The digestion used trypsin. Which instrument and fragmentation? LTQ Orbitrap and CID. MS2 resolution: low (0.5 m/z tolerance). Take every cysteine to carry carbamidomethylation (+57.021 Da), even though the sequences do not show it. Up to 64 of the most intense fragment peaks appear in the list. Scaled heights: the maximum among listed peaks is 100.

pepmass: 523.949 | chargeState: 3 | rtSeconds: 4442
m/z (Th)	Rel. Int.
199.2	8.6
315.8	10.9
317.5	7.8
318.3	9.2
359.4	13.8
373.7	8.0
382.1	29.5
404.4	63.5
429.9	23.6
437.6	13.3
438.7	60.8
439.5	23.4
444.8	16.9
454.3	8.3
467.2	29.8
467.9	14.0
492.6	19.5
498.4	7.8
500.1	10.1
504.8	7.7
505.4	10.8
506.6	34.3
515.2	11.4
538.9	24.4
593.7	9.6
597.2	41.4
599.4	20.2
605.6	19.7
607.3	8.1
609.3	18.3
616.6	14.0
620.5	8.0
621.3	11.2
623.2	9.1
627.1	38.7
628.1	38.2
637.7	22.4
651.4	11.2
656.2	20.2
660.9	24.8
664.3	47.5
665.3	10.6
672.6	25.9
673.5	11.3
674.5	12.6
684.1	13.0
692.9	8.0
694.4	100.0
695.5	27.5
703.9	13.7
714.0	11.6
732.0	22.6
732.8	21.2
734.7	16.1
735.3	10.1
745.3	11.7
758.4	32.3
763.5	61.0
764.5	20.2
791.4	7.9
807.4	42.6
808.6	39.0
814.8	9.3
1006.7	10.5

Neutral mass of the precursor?
In daltons, 1568.825, from (m/z − 1.00728) × 3.

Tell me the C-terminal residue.
Lysine, symbol K.

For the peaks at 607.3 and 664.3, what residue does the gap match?
Difference 57.0, in line with glycine (G) (residue mass 57.0).

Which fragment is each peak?
694.4  y6
807.4  y7
404.4  y7^2+
454.3  y8^2+
607.3  b6
664.3  b7
763.5  b8
382.1  b8^2+
438.7  b9^2+
467.2  b10^2+
605.6  b12^2+
656.2  b13^2+
429.9  b9-H2O^2+
665.3  b7 isotope
695.5  y6 isotope
764.5  b8 isotope

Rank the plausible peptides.
HGLPSDGVLGEFTLK
Confidence: firm, 99%
Close rivals: none found

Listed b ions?
b6, b7, b8, b9, b10, b12 and b13.

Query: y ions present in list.
y6, y7 and y8.